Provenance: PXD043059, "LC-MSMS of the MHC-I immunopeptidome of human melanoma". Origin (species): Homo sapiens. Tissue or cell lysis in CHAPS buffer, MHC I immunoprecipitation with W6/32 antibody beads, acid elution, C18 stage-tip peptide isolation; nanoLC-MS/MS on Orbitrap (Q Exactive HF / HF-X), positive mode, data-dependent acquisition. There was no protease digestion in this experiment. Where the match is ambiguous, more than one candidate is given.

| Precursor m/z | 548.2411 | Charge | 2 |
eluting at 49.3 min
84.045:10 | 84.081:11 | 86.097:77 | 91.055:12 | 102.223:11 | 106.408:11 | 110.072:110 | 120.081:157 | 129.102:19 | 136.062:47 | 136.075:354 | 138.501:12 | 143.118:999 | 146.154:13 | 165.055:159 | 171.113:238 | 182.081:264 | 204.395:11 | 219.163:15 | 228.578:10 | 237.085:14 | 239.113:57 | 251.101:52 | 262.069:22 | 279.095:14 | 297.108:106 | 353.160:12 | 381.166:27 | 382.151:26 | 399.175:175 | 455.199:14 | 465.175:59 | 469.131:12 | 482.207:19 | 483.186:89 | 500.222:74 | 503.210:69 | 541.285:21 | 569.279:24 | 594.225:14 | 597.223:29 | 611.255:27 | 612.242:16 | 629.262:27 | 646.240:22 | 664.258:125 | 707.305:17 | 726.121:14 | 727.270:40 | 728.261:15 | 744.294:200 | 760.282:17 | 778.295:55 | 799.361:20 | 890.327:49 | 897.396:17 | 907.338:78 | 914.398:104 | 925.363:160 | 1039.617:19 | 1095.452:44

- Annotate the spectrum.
  182.08	y1
297.11	y2
664.26	y5
778.30	y6
925.36	y7
171.11	b2
569.28	b5
799.36	b7
914.40	b8
279.10	y2-H2O
646.24	y5-H2O
760.28	y6-H2O
143.12	a2
541.29	a5
239.11	internal HT
399.18	internal FNH
483.19	internal HTED
500.22	internal FNHT
84.05	immonium E-H2O
110.07	immonium H
120.08	immonium F
136.08	immonium Y

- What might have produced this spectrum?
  {"AVFNHTEDY": "firm, 99%"}

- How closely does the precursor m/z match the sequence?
  Calculated m/z 548.2407 implies an error of +0.7 ppm.